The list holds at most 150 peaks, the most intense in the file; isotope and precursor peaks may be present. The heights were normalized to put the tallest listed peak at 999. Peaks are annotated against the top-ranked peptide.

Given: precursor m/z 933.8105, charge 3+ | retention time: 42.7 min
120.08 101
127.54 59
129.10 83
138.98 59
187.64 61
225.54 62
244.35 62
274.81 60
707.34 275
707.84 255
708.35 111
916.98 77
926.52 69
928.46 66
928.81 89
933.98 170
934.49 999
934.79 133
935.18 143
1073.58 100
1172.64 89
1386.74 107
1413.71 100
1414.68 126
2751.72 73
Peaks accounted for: [(707.34, "y(12)++"), (926.52, "b(10)"), (1073.58, "b(11)"), (1172.64, "b(12)"), (1386.74, "b(14)"), (928.46, "y(16)-H2O++"), (120.08, "F immonium"), (707.84, "y(12)++ M+1")]
Peptide call: ALADRAGISAFVVDPPSVDELEDWAR
P(correct): 60%

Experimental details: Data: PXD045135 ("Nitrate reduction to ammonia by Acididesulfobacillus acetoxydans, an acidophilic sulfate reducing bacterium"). The sample was prepared from Acididesulfobacillus acetoxydans. Experimental condition: strain: DSM 29876; material: cells; medium: anoxic basal medium with glycerol and yeast extract; time: mid-exponential phase; treatment: nitrate as electron acceptor (20 mM nitrate). The sample was digested using trypsin. Fragment spectra were generated by HCD and measured on Orbitrap Exploris 480.